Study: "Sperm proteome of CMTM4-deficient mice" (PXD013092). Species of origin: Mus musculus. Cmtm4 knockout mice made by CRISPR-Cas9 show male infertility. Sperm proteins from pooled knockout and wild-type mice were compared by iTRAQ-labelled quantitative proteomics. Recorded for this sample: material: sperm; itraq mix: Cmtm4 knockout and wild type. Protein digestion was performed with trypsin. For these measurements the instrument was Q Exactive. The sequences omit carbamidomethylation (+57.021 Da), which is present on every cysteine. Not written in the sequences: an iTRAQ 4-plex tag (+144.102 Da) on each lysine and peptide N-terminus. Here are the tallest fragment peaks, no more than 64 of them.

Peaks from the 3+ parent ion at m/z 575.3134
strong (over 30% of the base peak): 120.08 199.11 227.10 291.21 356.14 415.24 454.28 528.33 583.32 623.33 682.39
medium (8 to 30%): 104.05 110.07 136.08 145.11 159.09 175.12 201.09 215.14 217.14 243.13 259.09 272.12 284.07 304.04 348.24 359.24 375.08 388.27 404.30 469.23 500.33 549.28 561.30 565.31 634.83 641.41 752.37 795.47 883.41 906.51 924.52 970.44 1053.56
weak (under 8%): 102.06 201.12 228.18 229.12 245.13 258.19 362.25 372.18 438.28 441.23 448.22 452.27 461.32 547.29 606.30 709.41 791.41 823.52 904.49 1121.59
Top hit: AQALLLSMEGPFFR
Certainty: 0.99
Close rivals: none
PTMs: only the fixed ones
Share of listed intensity explained: 26%
From protein: Izumo sperm-egg fusion protein 2 (Izumo2, Q9DA16)
Residues: 53-66
Organism: Mus musculus
Explained peaks:
- y1, 175.12
- y5, 623.33
- y6, 752.37
- y7, 883.41
- y8, 970.44
- b3, 415.24
- b4, 528.33
- b5, 641.41
- y4-NH3, 549.28
- y5-NH3, 606.30
- b7-H2O, 823.52
- a4, 500.33
- immonium E, 102.06
- immonium M, 104.05
- immonium F, 120.08
- whole tag, 145.11